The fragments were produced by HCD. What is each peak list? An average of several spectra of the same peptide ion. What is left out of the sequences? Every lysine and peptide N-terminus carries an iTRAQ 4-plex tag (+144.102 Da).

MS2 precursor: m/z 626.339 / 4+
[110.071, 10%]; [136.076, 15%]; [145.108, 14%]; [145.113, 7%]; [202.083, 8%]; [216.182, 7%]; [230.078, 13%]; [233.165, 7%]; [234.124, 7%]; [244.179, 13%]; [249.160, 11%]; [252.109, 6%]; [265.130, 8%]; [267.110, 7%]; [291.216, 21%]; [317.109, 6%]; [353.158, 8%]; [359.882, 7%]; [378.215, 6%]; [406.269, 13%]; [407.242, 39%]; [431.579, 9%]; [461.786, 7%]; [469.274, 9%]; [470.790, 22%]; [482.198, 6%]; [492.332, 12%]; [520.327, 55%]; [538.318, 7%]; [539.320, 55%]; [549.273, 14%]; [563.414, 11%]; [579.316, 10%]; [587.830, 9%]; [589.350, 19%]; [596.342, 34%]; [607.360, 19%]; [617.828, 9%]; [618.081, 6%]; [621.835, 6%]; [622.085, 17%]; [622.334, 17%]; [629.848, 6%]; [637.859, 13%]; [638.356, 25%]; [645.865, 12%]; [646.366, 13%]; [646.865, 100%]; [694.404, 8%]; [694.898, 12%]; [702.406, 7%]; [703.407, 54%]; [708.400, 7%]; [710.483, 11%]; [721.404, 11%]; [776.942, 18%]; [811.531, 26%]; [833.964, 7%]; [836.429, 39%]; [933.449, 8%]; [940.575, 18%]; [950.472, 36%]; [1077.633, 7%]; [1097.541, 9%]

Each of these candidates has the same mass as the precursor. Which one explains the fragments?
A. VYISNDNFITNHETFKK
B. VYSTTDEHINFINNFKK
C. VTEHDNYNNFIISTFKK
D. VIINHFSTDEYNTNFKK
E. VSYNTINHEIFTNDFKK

(A)

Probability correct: 99%
Peak assignments: 291.216 [y1+], 563.414 [y2+], 710.483 [y3+], 811.531 [y4+], 406.269 [y4++], 940.575 [y5+], 470.790 [y5++], 1077.633 [y6+], 539.320 [y6++], 359.882 [y6+++], 596.342 [y7++], 646.865 [y8++], 431.579 [y8+++], 703.407 [y9++], 469.274 [y9+++], 776.942 [y10++], 833.964 [y11++], 244.179 [b1+], 407.242 [b2+], 520.327 [b3+], 607.360 [b4+], 721.404 [b5+], 836.429 [b6+], 950.472 [b7+], 1097.541 [b8+], 461.786 [y5-H2O++], 587.830 [y7-NH3++], 637.859 [y8-H2O++], 638.356 [y8-NH3++], 694.404 [y9-H2O++], 694.898 [y9-NH3++], 589.350 [b4-H2O+], 933.449 [b7-NH3+], 216.182 [a1+], 492.332 [a3+], 621.835 [precursor-H2O++++], 622.085 [precursor-NH3++++], 202.083 [int(SN)], 230.078 [int(ND)], 252.109 [int(NH)], 267.110 [int(HE)], 317.109 [int(SND)], 353.158 [int(TNH)], 482.198 [int(TNHE)], 110.071 [imm(H)], 136.076 [imm(Y)], 145.108 [whole tag], 622.334 [precursor-NH3++++ M+1]